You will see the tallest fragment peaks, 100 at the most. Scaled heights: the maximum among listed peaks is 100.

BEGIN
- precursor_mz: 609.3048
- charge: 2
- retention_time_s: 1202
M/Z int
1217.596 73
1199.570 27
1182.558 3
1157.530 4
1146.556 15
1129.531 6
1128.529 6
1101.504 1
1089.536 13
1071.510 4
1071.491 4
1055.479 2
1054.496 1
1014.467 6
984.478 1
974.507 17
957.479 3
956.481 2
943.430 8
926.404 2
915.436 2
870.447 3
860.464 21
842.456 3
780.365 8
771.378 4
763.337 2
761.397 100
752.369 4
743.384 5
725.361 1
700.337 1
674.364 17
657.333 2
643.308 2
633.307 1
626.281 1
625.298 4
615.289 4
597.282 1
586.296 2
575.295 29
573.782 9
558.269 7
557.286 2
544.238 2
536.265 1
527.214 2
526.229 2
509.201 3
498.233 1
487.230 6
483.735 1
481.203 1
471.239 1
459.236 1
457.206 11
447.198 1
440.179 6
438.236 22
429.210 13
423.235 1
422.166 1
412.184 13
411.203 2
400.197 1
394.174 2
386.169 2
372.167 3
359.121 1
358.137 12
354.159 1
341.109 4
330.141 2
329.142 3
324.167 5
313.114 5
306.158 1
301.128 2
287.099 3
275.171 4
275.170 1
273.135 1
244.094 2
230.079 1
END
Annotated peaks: 230.08 -> internal DN, 244.09 -> b3, 273.14 -> internal HY-CO, 275.17 -> y3, 287.10 -> internal GDN, 301.13 -> internal HY, 306.16 -> internal SVH-H2O, 324.17 -> internal SVH, 330.14 -> a4, 341.11 -> b4-NH3, 358.14 -> b4, 372.17 -> internal HYA, 386.17 -> internal GDNV, 400.20 -> internal VHY, 423.24 -> internal VSVH, 429.21 -> a5, 438.24 -> y4, 440.18 -> b5-NH3, 457.21 -> b5, 471.24 -> internal VHYA, 487.23 -> internal SVHY, 526.23 -> b6-H2O, 527.21 -> b6-NH3, 536.27 -> y10-H2O++, 544.24 -> b6, 558.27 -> y5-NH3, 573.78 -> y11++, 575.30 -> y5, 625.30 -> b7-H2O, 626.28 -> b7-NH3, 643.31 -> b7, 657.33 -> y6-NH3, 674.36 -> y6, 743.38 -> y7-H2O, 752.37 -> a8, 761.40 -> y7, 763.34 -> b8-NH3, 780.37 -> b8, 842.46 -> y8-H2O, 860.46 -> y8, 915.44 -> a9, 926.40 -> b9-NH3, 943.43 -> b9, 957.48 -> y9-NH3, 974.51 -> y9, 1014.47 -> b10, 1071.49 -> b11, 1089.54 -> y10, 1129.53 -> y11-NH3, 1146.56 -> y11, 1217.60 -> p
Best hit: AGDNVSVHYAGK 99%
Chemical formula: C52H80N16O18
Monoisotopic mass: 1216.5836 Da
Bonds covered: 11 of 11
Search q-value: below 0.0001
Stretches of unproven order: none

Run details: This one is from Chryseobacterium nematophagum. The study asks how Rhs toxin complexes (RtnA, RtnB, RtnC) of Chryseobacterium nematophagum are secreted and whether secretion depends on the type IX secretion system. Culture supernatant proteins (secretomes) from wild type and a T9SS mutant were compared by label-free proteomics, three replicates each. Experimental condition: material: culture supernatant (secreted proteins); time: overnight culture; extract: TCA precipitation. Protease: trypsin. Instrument of acquisition: timsTOF HT.